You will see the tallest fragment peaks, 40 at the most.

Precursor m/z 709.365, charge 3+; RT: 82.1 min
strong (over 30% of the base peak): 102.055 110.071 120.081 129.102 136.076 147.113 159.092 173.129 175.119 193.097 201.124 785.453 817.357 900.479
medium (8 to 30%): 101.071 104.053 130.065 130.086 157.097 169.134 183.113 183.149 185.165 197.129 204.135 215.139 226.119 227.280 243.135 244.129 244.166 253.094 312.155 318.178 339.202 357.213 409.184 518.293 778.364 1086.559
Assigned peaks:
  147.113 y1 +K
  204.135 y2 +G
  318.178 y3 +N
  518.293 y5 +SL
  785.453 y8 +GPL
  900.479 y9 +D
  1086.559 y10 +W
  157.097 b1 +[Carbamyl]-L
  244.129 b2 +S
  357.213 b3 +L
  130.086 y1-NH3
  226.119 b2-H2O
  339.202 b3-H2O
  129.102 a1
  312.155 internal PVD
  102.055 E immonium
  159.092 W immonium
Top hit: [Carbamyl]-LSLATPVDEAWDGPLSLNGK 0.85
Elemental formula: C94H148N24O32
Theoretical neutral mass: 2125.0691 Da
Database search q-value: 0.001
Stretches of unproven order: A4-A10, G13-L15, S16-L17

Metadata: The enzyme used for digestion was trypsin. These are HCD spectra.